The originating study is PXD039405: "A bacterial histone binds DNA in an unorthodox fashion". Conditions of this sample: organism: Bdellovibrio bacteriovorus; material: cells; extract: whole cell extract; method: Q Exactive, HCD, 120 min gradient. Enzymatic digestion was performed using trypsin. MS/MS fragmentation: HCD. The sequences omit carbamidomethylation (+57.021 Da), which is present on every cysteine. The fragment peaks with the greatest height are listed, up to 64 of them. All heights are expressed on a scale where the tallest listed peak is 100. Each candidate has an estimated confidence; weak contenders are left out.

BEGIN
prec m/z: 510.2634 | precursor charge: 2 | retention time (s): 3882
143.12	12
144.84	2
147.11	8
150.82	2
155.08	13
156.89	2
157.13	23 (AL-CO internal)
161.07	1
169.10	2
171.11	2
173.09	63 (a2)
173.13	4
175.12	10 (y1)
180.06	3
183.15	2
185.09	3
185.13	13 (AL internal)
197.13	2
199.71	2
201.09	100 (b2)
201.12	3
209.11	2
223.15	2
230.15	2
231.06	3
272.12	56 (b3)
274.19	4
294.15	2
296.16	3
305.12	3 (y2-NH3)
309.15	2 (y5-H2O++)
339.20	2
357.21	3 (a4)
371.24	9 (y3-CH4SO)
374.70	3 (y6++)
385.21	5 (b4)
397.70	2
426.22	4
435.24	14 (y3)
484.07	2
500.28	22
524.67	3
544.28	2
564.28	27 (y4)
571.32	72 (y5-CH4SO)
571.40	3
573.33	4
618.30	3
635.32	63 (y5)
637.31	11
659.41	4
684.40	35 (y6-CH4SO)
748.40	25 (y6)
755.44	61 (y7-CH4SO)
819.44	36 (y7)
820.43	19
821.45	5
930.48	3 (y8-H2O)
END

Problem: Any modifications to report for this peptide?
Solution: Yes, the peptide bears oxidation on M8.

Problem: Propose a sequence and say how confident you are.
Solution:
1. AEALAEIM[+15.9949]R, confident, 99%

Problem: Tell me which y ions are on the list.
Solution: y1, y3, y4, y5, y6 and y7.

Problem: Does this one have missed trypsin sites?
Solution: None were missed.